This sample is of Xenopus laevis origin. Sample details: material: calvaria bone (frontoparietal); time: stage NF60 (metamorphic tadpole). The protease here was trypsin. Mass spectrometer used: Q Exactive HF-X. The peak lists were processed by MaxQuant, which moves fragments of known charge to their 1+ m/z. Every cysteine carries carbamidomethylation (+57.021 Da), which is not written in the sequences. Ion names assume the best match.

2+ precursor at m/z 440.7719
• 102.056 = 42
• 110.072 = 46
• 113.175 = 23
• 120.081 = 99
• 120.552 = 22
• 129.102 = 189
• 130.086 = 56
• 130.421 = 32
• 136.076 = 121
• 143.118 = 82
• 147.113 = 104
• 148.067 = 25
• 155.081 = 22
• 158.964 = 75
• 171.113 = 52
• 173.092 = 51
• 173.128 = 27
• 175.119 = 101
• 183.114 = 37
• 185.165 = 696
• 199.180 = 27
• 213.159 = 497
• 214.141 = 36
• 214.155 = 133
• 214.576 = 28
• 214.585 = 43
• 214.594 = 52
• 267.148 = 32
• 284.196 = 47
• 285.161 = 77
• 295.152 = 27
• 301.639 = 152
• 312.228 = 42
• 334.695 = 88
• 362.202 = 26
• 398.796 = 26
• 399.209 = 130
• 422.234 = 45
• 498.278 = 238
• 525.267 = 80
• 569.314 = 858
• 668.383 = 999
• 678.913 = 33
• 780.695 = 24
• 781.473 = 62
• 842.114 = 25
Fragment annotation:
175.119,y1+
399.209,y3+
498.278,y4+
569.314,y5+
285.161,y5++
668.383,y6+
334.695,y6++
781.473,y7+
213.159,b2+
312.228,b3+
295.152,y2-NH3+
185.165,a2+
143.118,internal VA-CO
171.113,internal VA
284.196,internal LVA
110.072,H immonium
Best candidate: VLVAVSHR 98%
Modifications: none
Elemental formula: C39H69N13O10
Theoretical neutral mass: 879.5290 Da
Matched intensity: 71%
Bond coverage: 6 of 7
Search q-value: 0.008
Organism: Xenopus laevis
Measured neutral mass: 879.529 Da
Order taken from the database: S6-H7